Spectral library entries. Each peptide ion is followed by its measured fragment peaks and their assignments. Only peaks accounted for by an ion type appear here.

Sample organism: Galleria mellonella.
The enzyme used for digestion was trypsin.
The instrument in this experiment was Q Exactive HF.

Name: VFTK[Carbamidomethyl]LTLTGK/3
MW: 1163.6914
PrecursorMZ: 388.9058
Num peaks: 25
204.135 847 y(2)+
215.139 415 int LT
219.150 741 a(2)+
221.128 281 int FT-CO
249.124 120 int FT
287.172 200 y(3)-H2O+
298.176 91 int TLT-H2O
305.183 893 y(3)+
316.187 111 int TLT
400.257 231 y(4)-H2O+
409.262 336 y(7)++
418.266 298 y(4)+
429.270 110 int LTLT
434.240 116 int FTK[Carbamidomethyl]
450.780 111 y(8)-H2O++
459.785 500 y(8)++
501.304 104 y(5)-H2O+
519.315 599 y(5)+
524.317 110 y(9)-H2O++
533.321 554 y(9)++
547.326 94 int FTK[Carbamidomethyl]L
614.391 184 y(6)-H2O+
632.401 999 y(6)+
817.516 299 y(7)+
918.560 124 y(8)+
Chance of being right: 0.90

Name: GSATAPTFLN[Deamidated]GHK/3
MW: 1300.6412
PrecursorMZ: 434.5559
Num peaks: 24
266.162 150 y(2)-H2O+
270.143 87 int TAP
284.172 235 y(2)+
299.136 98 b(4)-H2O+
310.116 231 int N[Deamidated]GH
323.184 105 y(3)-H2O+
328.167 155 int PTF-H2O
341.194 662 y(3)+
346.178 127 int PTF
370.172 227 b(5)-H2O+
423.198 110 int LN[Deamidated]GH
438.209 269 y(4)-H2O+
448.736 198 y(8)-H2O++
456.221 999 y(4)+
457.741 932 y(8)++
493.258 139 y(9)++
569.305 757 y(5)+
574.288 122 int PTFLN[Deamidated]
716.373 929 y(6)+
799.409 193 y(7)-H2O+
817.421 882 y(7)+
896.463 200 y(8)-H2O+
914.475 781 y(8)+
985.509 87 y(9)+
Chance of being right: 0.99